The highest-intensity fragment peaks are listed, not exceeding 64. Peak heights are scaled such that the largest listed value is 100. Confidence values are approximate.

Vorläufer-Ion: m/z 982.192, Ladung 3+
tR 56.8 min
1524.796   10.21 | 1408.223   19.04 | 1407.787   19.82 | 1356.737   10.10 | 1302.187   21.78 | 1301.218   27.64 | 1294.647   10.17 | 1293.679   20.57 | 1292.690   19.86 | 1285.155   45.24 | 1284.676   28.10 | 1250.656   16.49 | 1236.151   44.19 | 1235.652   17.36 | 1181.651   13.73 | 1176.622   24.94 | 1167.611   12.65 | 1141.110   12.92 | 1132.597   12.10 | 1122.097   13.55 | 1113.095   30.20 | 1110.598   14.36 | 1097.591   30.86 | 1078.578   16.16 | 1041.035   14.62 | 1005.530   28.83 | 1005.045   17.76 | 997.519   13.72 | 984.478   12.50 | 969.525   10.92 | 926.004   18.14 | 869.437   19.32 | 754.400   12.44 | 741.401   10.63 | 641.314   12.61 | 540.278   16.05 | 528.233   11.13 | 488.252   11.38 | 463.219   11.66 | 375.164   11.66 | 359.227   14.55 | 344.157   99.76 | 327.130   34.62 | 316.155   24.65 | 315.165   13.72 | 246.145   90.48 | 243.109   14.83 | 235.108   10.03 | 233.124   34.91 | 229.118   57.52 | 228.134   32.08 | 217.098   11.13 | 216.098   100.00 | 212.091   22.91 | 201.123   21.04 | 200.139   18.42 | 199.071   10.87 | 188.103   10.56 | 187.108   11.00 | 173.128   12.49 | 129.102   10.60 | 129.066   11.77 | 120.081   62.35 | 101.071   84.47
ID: TNQPVSDELLDKIAKEIDAISAFSLNL - 0.99
Monoisotopic mass: 2943.5441 Da; Matched intensity: 70%; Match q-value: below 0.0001; Taxon: Akkermansia muciniphila; Measured neutral mass: 2943.554 Da; Residues the ladder does not order: T1-N2, P4-V5, S6-L9, L10-A14, E16-D18, F23-S24, N26-L27
Peak assignments:
imm. Q	101.07
imm. F	120.08
int. IS-28	173.13
int. VS	187.11
a2	188.10
b2-17	199.07
int. AK	200.14
int. IS	201.12
b2	216.10
int. FS-18	217.10
y2-18	228.13
y2-17	229.12
int. FS	235.11
int. NQ	243.11
y2	246.15
int. SLN	315.17
b3-17	327.13
b3	344.16
y3	359.23
int. PVSDE	528.23
b5	540.28
int. PVSDEL	641.31
b14-17^2	754.40
b9	984.48
b18^2	1005.53
b19^2	1041.04
b20^2	1097.59
b21-17^2	1132.60
b21^2	1141.11
b22-18^2	1167.61
b22^2	1176.62
b24-18^2	1284.68
b24-17^2	1285.16
y12	1292.69
b24^2	1293.68
y24^2	1301.22
y25-17^2	1356.74
b14	1524.80

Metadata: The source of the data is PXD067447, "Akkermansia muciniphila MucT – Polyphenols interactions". The analysed material came from Akkermansia muciniphila ATCC BAA-835. The peptides come from proteins digested with trypsin. The instrument in this experiment was Orbitrap Exploris 480; ions were fragmented by HCD.